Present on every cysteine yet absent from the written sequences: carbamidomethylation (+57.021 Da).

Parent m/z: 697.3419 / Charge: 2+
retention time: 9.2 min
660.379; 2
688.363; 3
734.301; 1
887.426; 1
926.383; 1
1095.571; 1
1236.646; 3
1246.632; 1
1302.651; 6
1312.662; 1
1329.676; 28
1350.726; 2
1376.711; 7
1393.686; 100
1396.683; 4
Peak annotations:
  660.379 y5
  1246.632 y11
  734.301 b7
  887.426 y7-NH3
ID: M[+15.9949]ATGIEDSELRR
Estimated confidence: toss-up

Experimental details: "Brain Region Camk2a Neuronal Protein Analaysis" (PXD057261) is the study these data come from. Source species: Mus musculus. Conditions of this sample: extract: BONCAT-labelled protein enrichment (DBCO beads). Protein cleavage by trypsin. Source instrument: timsTOF Pro.